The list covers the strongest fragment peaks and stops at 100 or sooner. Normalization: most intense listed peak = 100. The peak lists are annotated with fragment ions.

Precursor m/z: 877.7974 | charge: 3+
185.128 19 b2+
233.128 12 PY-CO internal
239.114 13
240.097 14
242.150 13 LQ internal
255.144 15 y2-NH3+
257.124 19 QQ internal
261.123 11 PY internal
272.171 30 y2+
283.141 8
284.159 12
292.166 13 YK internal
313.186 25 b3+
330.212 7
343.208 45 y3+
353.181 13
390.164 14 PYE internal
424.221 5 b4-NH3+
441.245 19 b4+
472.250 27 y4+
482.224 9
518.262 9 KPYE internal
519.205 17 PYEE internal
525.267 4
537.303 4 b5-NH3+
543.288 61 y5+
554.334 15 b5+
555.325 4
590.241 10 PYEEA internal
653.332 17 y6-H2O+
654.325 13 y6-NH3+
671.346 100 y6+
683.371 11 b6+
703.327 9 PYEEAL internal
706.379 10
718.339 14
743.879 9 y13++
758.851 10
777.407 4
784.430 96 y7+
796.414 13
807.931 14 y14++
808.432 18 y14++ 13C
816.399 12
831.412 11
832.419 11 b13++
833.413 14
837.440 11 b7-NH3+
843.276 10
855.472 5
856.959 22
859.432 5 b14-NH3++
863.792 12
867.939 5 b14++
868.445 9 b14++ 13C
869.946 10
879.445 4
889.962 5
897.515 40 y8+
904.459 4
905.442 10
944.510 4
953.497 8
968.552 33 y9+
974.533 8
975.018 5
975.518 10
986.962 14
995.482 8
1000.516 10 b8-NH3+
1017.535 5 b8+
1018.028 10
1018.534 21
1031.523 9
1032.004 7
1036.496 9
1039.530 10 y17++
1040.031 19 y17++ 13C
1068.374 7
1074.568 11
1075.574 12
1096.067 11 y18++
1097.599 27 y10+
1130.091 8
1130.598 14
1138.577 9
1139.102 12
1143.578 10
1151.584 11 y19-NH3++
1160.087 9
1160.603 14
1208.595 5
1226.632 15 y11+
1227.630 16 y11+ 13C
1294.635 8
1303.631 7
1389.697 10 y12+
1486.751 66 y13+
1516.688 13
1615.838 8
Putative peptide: ALQQLEK[Carbamyl]YKPYEEALLQAEAPR
Probability: 0.90
Other contenders: ALQQLEKYK[Carbamyl]PYEEALLQAEAPR (0.05)
Too few site-determining ions to place the modification firmly.
Precursor mass error: -0.0 ppm | Explained intensity: 66% | Backbone bonds with an ion: 18 of 21 | Source protein: Spliceosome associated factor 3, U4/U6 recycling protein (SART3, Q15020) | Residues: 288-309 | Observed mass: 2630.370 Da | Residues whose order the peaks leave open: A1-L2, K7-Y8, P21-R22

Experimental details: Sample source (organism): Homo sapiens. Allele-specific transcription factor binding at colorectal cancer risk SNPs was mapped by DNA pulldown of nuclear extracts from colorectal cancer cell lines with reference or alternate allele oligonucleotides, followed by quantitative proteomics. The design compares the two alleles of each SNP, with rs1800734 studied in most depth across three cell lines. Conditions of this sample: strain: LoVo. The sample was digested using trypsin. Precursor fragmentation: HCD.